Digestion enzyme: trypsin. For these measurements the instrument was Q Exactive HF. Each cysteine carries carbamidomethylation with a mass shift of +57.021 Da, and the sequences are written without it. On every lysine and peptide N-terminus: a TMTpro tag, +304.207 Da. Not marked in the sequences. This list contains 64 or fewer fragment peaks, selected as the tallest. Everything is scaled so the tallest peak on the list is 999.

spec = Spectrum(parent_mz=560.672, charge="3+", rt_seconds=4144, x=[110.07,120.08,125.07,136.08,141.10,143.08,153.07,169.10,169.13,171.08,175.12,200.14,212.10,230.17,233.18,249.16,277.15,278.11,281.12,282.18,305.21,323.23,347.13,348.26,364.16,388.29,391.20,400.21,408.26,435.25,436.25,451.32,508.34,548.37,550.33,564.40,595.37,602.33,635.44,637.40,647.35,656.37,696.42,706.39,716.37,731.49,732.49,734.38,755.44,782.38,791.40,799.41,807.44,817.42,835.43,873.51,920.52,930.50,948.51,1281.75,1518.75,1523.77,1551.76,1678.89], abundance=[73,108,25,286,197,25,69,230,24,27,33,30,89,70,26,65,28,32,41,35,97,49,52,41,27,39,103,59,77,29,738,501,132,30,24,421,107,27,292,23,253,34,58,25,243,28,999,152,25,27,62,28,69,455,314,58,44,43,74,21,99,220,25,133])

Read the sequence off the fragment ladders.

The precursor at m/z 560.672 with charge 3+ has a neutral mass of 1678.994 Da.

In the y series, reading runs from the C-terminus and begins at water plus a proton (19.018):
y1 451.32: +432.30 = K(+304.21)
y2 564.40: +113.08 = L/I
y3 635.44: +71.04 = A
y4 732.49: +97.05 = P
Going from the last y ion to the whole peptide (MH+): 947.51 = a stretch of undetermined residues

Start at 1.007 (a proton) and follow the b series from the N-terminus:
b1 436.25: +435.24 = M with the terminal +304.21
b3 647.35: +211.10 = a gap, perhaps N + P
b4 734.38: +87.03 = S
b5 835.43: +101.05 = T
b6 948.51: +113.08 = L/I

Partial sequence: M[211.10]STLPALK. L stands for leucine or isoleucine, which have the same mass.

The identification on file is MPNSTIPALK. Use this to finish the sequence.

211.10 Da is PN, whose residues add up to 211.096.
Total: 1678.994 Da calculated, 1678.994 Da from the precursor.

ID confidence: firm, 99%
What each peak is: int. PA-CO = 141.10, int. PA = 169.10, int. PN = 212.10, int. IPA = 282.18, whole tag = 305.21, a1 = 408.26, b1 = 436.25, y1 = 451.32, y2 = 564.40, y3 = 635.44, b3 = 647.35, a4 = 706.39, b4-H2O = 716.37, y4 = 732.49, b4 = 734.38, a5 = 807.44, b5-H2O = 817.42, b5 = 835.43, a6 = 920.52, b6-H2O = 930.50, b6 = 948.51